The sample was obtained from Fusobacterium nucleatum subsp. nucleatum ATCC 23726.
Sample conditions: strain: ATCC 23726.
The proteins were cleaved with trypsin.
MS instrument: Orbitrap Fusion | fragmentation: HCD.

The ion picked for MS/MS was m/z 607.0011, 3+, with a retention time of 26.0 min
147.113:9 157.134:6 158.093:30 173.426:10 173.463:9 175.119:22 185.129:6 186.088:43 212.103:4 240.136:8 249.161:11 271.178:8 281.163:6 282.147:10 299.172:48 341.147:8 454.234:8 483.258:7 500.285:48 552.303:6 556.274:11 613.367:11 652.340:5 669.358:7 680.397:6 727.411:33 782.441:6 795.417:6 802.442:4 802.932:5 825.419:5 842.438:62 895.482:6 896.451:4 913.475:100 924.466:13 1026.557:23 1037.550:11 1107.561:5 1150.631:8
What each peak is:
y1 +K 147.113
y4 +YLE 552.303
y5 +K 680.397
y6 +D 795.417
y7 +E 924.466
y8 +L 1037.550
y9 +L 1150.631
b5 556.274
b6 +I 669.358
b7 +L 782.441
Suggested sequence: KSPNEILLEDKYLEK (confidence 90%)
Modified residues: none | Theoretical neutral mass: 1817.9775 Da | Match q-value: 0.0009 | From protein: Polysaccharide chain length determinant N-terminal domain-containing protein (HMPREF0397_1961, D5RFH6) | Position in protein: 87-101 | Order not shown by the fragments: K1-E5, Y12-E14
Likely co-fragmented peptide: NALANNIPIDR/2 at m/z 605.83, with y1 175.119, b2 186.088, b3 299.172, y4 500.285, y5 613.367, y6 727.411